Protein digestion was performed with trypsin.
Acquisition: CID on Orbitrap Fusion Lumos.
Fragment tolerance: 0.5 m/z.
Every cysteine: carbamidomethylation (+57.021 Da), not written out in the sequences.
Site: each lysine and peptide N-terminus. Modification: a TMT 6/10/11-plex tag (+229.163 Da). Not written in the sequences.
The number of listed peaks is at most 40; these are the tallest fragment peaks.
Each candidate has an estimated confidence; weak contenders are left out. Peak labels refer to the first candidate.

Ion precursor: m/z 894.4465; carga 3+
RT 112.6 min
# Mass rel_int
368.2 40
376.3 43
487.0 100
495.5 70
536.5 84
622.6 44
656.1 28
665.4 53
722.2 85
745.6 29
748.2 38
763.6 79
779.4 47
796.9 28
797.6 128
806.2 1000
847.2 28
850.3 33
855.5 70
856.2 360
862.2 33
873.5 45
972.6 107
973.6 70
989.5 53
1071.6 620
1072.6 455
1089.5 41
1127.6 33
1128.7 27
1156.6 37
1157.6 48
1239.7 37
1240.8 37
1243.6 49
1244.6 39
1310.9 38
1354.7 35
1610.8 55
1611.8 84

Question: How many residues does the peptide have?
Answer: It has 20 residues.

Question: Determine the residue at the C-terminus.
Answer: Lysine, K.

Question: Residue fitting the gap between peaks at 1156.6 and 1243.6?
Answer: The spacing comes out at 87.0. That corresponds to serine (S), residue mass 87.0.

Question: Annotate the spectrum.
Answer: 376.3 (y1 +K), 665.4 (y3 +CE), 779.4 (y4 +N), 989.5 (y6 +PI), 495.5 (y6 2+), 1156.6 (y7 +S(ph)), 1243.6 (y8 +S), 622.6 (y8 2+), 722.2 (y10 2+ +AQ), 1610.8 (y12 +PA), 806.2 (y12 2+), 745.6 (b5), 873.5 (b6 +Q), 972.6 (b7 +V), 487.0 (b7 2+), 1071.6 (b8 +V), 536.5 (b8 2+), 1239.7 (b10 +PA), 1310.9 (b11 +A), 656.1 (b11 2+), 763.6 (b13 2+ +QS), 1354.7 (y9-NH3), 1611.8 (y13-H3PO4), 973.6 (b7 isotope), 1072.6 (b8 isotope), 1244.6 (y8 isotope)

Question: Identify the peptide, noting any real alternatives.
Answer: ASEIDQVVPAAQSS(ph)PINCEK (confidence 95%)

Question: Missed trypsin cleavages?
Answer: No.